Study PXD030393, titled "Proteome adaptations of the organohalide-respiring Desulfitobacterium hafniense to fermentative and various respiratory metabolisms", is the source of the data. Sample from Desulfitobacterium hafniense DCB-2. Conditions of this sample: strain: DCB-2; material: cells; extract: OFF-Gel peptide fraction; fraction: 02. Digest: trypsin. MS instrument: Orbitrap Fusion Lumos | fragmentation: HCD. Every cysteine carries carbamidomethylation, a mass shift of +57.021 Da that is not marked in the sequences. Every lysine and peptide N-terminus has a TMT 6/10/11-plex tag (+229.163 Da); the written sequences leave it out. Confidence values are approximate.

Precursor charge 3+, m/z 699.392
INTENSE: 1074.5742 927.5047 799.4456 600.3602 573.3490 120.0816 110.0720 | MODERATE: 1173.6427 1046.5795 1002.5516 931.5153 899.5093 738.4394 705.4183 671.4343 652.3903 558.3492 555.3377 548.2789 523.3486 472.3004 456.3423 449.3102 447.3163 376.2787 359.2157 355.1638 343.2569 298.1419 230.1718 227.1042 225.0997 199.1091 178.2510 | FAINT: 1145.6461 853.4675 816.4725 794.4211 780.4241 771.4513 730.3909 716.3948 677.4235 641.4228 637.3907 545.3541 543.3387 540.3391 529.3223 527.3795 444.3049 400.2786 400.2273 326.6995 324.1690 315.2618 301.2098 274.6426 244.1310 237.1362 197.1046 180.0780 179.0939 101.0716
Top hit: AVGTFPEALQDTW[+3.9949]AK (prob. 90%)
Modified residues: oxidation to kynurenine on W13
Calculated monoisotopic mass: 2095.1356 Da
Intensity explained: 22%
Cleavages seen: 11 of 14
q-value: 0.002
Protein match: Transcriptional regulator, AraC family (Dhaf_2210, B8FSN2)
Organism: Desulfitobacterium hafniense
Precursor neutral mass: 2095.154 Da
Stretches of unproven order: G3-T4, P6-E7, L9-Q10
Fragment matches:
y1+	376.2787
y2+	447.3163
y3+	637.3907
y4+	738.4394
y5+	853.4675
b1+	301.2098
b2+	400.2786
b4+	558.3492
b5+	705.4183
b7+	931.5153
b8+	1002.5516
b4-H2O+	540.3391
a5+	677.4235
immonium Q	101.0716
immonium F	120.0816
cleaved tag	230.1718